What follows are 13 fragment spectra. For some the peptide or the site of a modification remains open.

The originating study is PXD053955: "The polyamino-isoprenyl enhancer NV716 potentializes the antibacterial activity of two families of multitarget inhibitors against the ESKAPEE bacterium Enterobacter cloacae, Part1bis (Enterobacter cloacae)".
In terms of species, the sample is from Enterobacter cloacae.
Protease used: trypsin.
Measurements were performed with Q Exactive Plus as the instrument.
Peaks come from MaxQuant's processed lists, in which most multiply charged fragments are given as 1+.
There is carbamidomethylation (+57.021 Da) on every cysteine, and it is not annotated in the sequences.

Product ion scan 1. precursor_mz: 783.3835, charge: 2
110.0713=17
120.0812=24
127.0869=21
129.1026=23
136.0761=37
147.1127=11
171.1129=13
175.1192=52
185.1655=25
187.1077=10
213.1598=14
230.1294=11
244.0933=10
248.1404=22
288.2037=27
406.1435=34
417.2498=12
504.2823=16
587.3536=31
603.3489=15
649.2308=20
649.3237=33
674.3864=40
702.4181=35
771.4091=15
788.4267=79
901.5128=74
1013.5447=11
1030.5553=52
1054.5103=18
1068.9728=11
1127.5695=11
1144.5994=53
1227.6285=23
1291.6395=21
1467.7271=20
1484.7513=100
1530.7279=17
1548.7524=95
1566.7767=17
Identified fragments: 175.1192 = y1 +R; 504.2823 = y4 +TLD; 603.3489 = y5 +V; 702.4181 = y6 +V; 1030.5553 = y9 +DNV; 171.1129 = b2 +LG
Matches:
1. LGMSM[Oxidation]DNVVVTLDR	80%
2. LGM[Oxidation]SMDNVVVTLDR	5%
The peaks do not settle the modification site.

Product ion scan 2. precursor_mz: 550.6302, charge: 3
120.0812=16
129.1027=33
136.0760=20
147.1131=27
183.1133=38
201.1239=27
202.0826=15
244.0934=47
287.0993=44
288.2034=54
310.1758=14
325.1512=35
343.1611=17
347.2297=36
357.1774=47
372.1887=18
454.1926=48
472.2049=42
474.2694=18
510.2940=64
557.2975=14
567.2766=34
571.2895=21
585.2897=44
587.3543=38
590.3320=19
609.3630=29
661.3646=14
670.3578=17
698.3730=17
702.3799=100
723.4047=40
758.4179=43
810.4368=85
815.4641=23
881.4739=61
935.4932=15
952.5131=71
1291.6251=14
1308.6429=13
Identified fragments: 147.1131 = y1 +K; 347.2297 = y3 +TV; 510.2940 = y4 +Y; 609.3630 = y5 +V; 723.4047 = y6 +N; 810.4368 = y7 +S; 881.4739 = y8 +A; 952.5131 = y9 +A; 343.1611 = b3 +EVN; 472.2049 = b4 +E; 585.2897 = b5 +L; 698.3730 = b6 +I; 129.1027 = y1-18; 935.4932 = y9-17; 702.3799 = y13-18^2; 325.1512 = b3-18; 454.1926 = b4-18; 567.2766 = b5-18; 201.1239 = a2; 557.2975 = a5; 202.0826 = internal SN; 244.0934 = internal NE; 357.1774 = internal NEL; 372.1887 = internal ASNV; 136.0760 = Imm-Y
Matches:
1. EVNELIAASNVYTVK	99%
Calculated mass: 1648.8672 Da
Share of listed intensity explained: 72%

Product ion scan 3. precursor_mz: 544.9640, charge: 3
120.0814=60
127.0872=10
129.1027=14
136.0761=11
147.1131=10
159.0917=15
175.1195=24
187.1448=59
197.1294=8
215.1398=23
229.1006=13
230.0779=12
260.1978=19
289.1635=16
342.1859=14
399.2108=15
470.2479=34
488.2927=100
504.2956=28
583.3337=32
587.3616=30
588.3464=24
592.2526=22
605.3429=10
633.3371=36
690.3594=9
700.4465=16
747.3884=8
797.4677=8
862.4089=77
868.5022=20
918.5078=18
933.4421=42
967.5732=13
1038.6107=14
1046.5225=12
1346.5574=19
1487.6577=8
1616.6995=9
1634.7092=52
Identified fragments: 147.1131 = y1 +K; 260.1978 = y2 +L; 488.2927 = y4 +PM; 587.3616 = y5 +V; 700.4465 = y6 +L; 504.2956 = b4; 633.3371 = b5 +E; 690.3594 = b6 +G; 747.3884 = b7 +G; 862.4089 = b8 +D; 933.4421 = b9 +A; 1046.5225 = b10 +L; 129.1027 = y1-18; 868.5022 = y8-18; 605.3429 = a5; 197.1294 = internal VP; 229.1006 = internal PM; 230.0779 = internal GGD; 342.1859 = internal PML; 120.0814 = Imm-F
Matches:
1. RFSLEGGDALVPMLK	99%
Calculated mass: 1631.8705 Da
Share of listed intensity explained: 56%

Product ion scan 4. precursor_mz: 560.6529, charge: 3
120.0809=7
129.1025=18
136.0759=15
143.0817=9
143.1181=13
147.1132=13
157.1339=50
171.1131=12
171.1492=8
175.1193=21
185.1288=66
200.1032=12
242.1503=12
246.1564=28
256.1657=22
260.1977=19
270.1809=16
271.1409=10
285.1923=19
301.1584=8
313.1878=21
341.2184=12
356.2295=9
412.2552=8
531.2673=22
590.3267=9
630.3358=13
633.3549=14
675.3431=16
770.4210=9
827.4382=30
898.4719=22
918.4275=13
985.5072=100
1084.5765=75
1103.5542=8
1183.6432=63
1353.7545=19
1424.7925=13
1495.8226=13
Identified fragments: 147.1132 = y1 +K; 260.1977 = y2 +L; 633.3549 = y6; 770.4210 = y7 +H; 827.4382 = y8 +G; 898.4719 = y9 +A; 985.5072 = y10 +S; 1084.5765 = y11 +V; 1183.6432 = y12 +V; 1353.7545 = y14 +GI; 1424.7925 = y15 +A; 1495.8226 = y16 +A; 185.1288 = b2 +LA; 256.1657 = b3 +A; 129.1025 = y1-18; 157.1339 = a2; 143.0817 = internal AA; 143.1181 = internal GI-28; 171.1131 = internal GI; 200.1032 = internal AAG; 242.1503 = internal AGI; 270.1809 = internal GIV; 271.1409 = internal AAAG; 313.1878 = internal AAGI; 341.2184 = internal AGIV
Matches:
1. LAAAGIVVSAGHSNATLK	85%
2. LAGAGIIVSAGHSNATLK	10%
More than one peptide fits the precursor and some of the fragments.
Calculated mass: 1678.9366 Da
Share of listed intensity explained: 77%

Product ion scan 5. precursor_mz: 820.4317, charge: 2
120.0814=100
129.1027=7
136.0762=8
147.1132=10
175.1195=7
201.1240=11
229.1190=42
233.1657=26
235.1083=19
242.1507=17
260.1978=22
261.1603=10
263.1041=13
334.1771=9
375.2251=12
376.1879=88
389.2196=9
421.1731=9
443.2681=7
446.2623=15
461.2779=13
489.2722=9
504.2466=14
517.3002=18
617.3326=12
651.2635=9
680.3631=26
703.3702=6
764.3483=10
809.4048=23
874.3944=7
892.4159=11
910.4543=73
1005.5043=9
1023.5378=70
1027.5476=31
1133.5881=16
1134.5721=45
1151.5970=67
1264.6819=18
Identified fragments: 147.1132 = y1 +K; 260.1978 = y2 +I; 375.2251 = y3 +D; 446.2623 = y4 +A; 517.3002 = y5 +A; 680.3631 = y6 +Y; 809.4048 = y7 +E; 910.4543 = y8 +T; 1023.5378 = y9 +L; 1151.5970 = y10 +Q; 1264.6819 = y11 +I; 229.1190 = b2 +ID; 376.1879 = b3 +F; 489.2722 = b4 +I; 617.3326 = b5 +Q; 129.1027 = y1-18; 1133.5881 = y10-18; 1134.5721 = y10-17; 201.1240 = a2; 461.2779 = a4; 233.1657 = internal FI-28; 235.1083 = internal YA; 242.1507 = internal IQ; 261.1603 = internal FI; 263.1041 = internal DF; 389.2196 = internal FIQ; 421.1731 = internal YAAD; 504.2466 = internal DFIQ; 120.0814 = Imm-F; 136.0762 = Imm-Y
Matches:
1. IDFIQLTEYAADIK	50%
2. LDFIQLTEYAADIK	50%
The sequence fits with Ile and with Leu.

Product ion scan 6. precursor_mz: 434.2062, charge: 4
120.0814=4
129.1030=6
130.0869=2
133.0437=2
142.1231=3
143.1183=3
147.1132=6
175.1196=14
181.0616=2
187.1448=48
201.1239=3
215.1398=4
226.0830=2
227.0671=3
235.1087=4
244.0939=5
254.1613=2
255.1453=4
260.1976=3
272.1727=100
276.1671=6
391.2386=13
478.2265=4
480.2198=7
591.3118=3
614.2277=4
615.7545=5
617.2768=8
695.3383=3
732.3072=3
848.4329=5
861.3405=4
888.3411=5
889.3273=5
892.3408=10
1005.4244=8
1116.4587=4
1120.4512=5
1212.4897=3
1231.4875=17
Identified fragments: 175.1196 = y1 +R; 272.1727 = y2 +P; 215.1398 = b2 +TI; 254.1613 = y2-18; 255.1453 = y2-17; 187.1448 = a2; 244.0939 = internal QD; 480.2198 = internal HVQD; 133.0437 = Imm-C(cam)
Matches:
1. TIQDICDHHVQDPR	60%

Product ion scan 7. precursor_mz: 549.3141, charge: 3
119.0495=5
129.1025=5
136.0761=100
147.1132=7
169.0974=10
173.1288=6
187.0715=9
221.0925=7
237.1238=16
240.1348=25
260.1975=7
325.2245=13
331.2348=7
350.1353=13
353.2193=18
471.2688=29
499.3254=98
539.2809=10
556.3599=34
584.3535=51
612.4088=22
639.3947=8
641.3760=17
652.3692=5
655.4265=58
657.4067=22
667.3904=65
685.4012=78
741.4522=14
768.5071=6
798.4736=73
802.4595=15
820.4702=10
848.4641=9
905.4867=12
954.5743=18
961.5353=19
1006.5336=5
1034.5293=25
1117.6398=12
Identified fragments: 147.1132 = y1 +K; 260.1975 = y2 +I; 331.2348 = y3 +A; 499.3254 = y5 +PA; 612.4088 = y6 +I; 741.4522 = y7 +E; 798.4736 = y8 +G; 961.5353 = y9 +Y; 471.2688 = b5; 584.3535 = b6 +L; 685.4012 = b7 +T; 848.4641 = b8 +Y; 905.4867 = b9 +G; 1034.5293 = b10 +E; 129.1025 = y1-18; 667.3904 = b7-18; 556.3599 = a6; 657.4067 = a7; 820.4702 = a8; 1006.5336 = a10; 169.0974 = internal PA; 187.0715 = internal GE; 221.0925 = internal YG; 240.1348 = internal PAA; 350.1353 = internal YGE; 353.2193 = internal IPAA; 136.0761 = Imm-Y
Matches:
1. RLSGGLTYGEIPAAIK	99%
Calculated mass: 1644.9199 Da
Share of listed intensity explained: 80%

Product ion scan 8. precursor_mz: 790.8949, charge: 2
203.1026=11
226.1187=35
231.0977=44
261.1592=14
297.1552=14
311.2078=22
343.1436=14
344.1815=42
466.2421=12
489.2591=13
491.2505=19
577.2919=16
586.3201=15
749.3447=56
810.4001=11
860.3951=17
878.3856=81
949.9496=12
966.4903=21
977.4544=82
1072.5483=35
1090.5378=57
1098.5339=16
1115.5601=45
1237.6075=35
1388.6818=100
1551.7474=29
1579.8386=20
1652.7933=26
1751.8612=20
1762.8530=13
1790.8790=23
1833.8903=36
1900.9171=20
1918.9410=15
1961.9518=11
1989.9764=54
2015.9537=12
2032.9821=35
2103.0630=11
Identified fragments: 577.2919 = y7; 749.3447 = y9 +GD; 878.3856 = y10 +E; 977.4544 = y11 +V; 1090.5378 = y12 +L; 1237.6075 = y13 +F; 231.0977 = b2 +TE; 344.1815 = b3 +L; 491.2505 = b4 +F; 586.3201 = b5-18; 203.1026 = a2; 261.1592 = internal LF
Matches:
1. TELFLVEGDSAGGSAK	90%
Calculated mass: 1579.7730 Da
Share of listed intensity explained: 41%

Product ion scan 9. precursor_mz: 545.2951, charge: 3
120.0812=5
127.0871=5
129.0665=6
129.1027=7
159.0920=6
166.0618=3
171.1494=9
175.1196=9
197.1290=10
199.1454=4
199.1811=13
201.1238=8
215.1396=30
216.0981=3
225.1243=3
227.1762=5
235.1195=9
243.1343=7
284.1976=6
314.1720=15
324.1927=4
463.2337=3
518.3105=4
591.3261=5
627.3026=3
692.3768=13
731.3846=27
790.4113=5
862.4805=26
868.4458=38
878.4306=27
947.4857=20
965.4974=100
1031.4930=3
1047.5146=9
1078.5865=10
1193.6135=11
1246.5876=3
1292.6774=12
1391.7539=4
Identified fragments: 175.1196 = y1 +R; 731.3846 = y6; 868.4458 = y7 +H; 965.4974 = y8 +P; 1078.5865 = y9 +I; 1193.6135 = y10 +D; 1292.6774 = y11 +V; 1391.7539 = y12 +V; 243.1343 = b2 +EI; 947.4857 = y8-18; 225.1243 = b2-18; 324.1927 = b3-18; 215.1396 = a2; 171.1494 = internal VV-28; 199.1454 = internal VV; 235.1195 = internal PH; 314.1720 = internal VVD; 463.2337 = internal DIPH; 159.0920 = Imm-W
Matches:
1. EIVVDIPHGEAWLR	99%
Calculated mass: 1632.8624 Da
Share of listed intensity explained: 66%

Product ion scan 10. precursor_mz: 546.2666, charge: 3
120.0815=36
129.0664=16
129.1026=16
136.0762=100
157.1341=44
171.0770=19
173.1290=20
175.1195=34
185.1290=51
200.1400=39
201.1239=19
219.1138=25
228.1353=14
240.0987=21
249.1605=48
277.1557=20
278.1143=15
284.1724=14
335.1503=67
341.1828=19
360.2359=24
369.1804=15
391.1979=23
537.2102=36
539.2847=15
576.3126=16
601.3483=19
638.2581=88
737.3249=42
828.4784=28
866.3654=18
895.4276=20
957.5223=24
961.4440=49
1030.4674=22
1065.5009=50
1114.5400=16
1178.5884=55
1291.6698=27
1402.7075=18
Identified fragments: 175.1195 = y1 +R; 335.1503 = y2 +C; 537.2102 = y4 +SD; 638.2581 = y5 +T; 737.3249 = y6 +V; 866.3654 = y7 +E; 1402.7075 = y13-18; 369.1804 = b4-18; 539.2847 = b6-18
Matches:
1. ESGLLGLTEVTSDCR	90%
Calculated mass: 1635.7774 Da
Share of listed intensity explained: 27%

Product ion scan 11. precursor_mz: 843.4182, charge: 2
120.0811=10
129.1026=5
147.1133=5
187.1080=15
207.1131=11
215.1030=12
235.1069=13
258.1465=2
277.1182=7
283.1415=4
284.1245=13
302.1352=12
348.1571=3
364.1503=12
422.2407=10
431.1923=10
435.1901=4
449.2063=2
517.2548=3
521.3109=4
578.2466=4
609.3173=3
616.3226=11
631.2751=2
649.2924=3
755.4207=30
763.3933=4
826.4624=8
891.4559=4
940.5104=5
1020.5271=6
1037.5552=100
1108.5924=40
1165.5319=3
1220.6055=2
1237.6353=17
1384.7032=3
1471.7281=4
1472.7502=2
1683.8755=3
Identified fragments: 147.1133 = y1 +K; 422.2407 = y3 +FQ; 521.3109 = y4 +V; 755.4207 = y6 +PH; 826.4624 = y7 +A; 940.5104 = y8 +N; 1037.5552 = y9 +P; 1108.5924 = y10 +A; 1237.6353 = y11 +E; 1384.7032 = y12 +F; 1471.7281 = y13 +S; 215.1030 = b2 +DV; 302.1352 = b3 +S; 449.2063 = b4 +F; 578.2466 = b5 +E; 1165.5319 = b11; 129.1026 = y1-18; 258.1465 = y2-17; 1020.5271 = y9-17; 1220.6055 = y11-17; 284.1245 = b3-18; 431.1923 = b4-18; 631.2751 = b6-18; 187.1080 = a2; 207.1131 = internal SF-28; 235.1069 = internal SF; 277.1182 = internal FE; 283.1415 = internal APN; 348.1571 = internal FEA; 364.1503 = internal SFE; 435.1901 = internal SFEA; 517.2548 = internal PNAPH; 609.3173 = internal PHVFQ; 616.3226 = internal PNAPHV; 120.0811 = Imm-F
Matches:
1. DVSFEAPNAPHVFQK	99%
Calculated mass: 1684.8209 Da
Share of listed intensity explained: 96%

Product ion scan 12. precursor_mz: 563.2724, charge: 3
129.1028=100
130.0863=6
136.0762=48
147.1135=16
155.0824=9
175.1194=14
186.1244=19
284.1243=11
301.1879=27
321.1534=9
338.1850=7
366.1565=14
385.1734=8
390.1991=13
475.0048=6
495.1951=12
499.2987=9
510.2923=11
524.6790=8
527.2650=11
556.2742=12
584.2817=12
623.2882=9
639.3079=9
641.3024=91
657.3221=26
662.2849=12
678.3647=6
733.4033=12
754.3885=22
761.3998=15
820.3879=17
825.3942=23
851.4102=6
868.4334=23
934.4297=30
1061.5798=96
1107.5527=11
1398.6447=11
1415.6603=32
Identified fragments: 147.1135 = y1 +K; 390.1991 = y3 +NE; 527.2650 = y4 +H; 584.2817 = y5 +G; 641.3024 = y6 +G; 321.1534 = y6^2; 754.3885 = y7 +I; 868.4334 = y8 +N; 1415.6603 = y13; 556.2742 = b6; 657.3221 = b7 +T; 820.3879 = b8 +Y; 934.4297 = b9 +N; 129.1028 = y1-18; 130.0863 = y1-17; 623.2882 = y6-18; 851.4102 = y8-17; 1398.6447 = y13-17; 639.3079 = b7-18; 155.0824 = internal PG; 186.1244 = internal GK; 284.1243 = internal PGE; 366.1565 = internal GGHN; 385.1734 = internal PGET; 662.2849 = internal PGETYN; 136.0762 = Imm-Y
Matches:
1. SGKPGETYNIGGHNEK	99%
Calculated mass: 1686.7962 Da
Share of listed intensity explained: 69%

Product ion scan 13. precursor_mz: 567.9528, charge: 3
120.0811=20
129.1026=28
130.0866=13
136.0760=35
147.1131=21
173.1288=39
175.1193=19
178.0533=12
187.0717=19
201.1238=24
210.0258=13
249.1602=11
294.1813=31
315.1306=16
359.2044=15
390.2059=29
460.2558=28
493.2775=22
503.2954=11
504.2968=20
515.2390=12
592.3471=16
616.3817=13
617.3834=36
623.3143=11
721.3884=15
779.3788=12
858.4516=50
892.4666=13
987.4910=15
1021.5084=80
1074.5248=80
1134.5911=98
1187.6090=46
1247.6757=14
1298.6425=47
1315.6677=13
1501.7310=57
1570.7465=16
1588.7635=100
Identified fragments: 147.1131 = y1 +K; 294.1813 = y2 +F; 493.2775 = y4 +AQ; 592.3471 = y5 +V; 721.3884 = y6 +E; 858.4516 = y7 +H; 987.4910 = y8 +E; 1074.5248 = y9 +S; 1187.6090 = y10 +L; 1315.6677 = y11 +Q; 1501.7310 = y13 +GE; 1588.7635 = y14 +S; 201.1238 = b2 +LS; 129.1026 = y1-18; 130.0866 = y1-17; 1298.6425 = y11-17; 1570.7465 = y14-18; 173.1288 = a2; 187.0717 = internal GE; 315.1306 = internal GEQ; 120.0811 = Imm-F
Matches:
1. LSGEQLSEHEVAQFK	99%
Calculated mass: 1700.8370 Da
Share of listed intensity explained: 59%